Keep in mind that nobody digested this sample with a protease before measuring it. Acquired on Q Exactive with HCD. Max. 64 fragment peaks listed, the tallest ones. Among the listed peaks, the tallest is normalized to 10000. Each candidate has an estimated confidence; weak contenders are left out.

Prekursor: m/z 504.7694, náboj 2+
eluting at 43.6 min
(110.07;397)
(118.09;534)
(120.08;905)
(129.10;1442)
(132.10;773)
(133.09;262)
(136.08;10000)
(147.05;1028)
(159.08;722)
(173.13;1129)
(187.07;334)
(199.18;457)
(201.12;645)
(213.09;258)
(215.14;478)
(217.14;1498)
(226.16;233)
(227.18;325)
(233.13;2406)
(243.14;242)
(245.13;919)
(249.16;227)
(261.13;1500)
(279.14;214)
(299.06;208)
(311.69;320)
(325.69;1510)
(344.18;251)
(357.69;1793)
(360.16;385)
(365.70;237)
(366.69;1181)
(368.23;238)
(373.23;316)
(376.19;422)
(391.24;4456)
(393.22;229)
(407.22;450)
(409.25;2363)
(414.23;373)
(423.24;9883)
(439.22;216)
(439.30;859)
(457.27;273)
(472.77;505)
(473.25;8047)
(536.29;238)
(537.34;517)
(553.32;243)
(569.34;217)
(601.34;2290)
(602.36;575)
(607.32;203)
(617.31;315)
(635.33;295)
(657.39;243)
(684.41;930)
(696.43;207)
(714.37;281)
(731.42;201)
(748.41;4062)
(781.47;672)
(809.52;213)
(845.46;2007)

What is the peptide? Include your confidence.
YPFKPPM[Oxidation]I (99%)

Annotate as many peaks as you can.
120.08 imm(F)
132.10 y1
136.08 imm(Y)
215.14 y2-CH4SO
217.14 internal PF-CO
226.16 internal KP
233.13 a2
245.13 internal PF
261.13 b2
279.14 y2
365.70 b6(2+)
373.23 internal PFK
376.19 y3
391.24 y7-CH4SO(2+)
409.25 y4-CH4SO
423.24 y7(2+)
439.22 b7(2+)
472.77 parent-CH4SO(2+)
473.25 y4
536.29 b4
537.34 y5-CH4SO
601.34 y5
684.41 y6-CH4SO
714.37 internal PFKPPM[Oxidation]
748.41 y6
781.47 y7-CH4SO
845.46 y7

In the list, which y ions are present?
y1, y2, y3, y4, y5, y6 and y7.

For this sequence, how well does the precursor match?
Theoretical m/z = 504.7648, thus error = +9.1 ppm.

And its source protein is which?
Ubiquitin/ISG15-conjugating enzyme E2 L6 (UBE2L6, O14933), residues 61 to 68.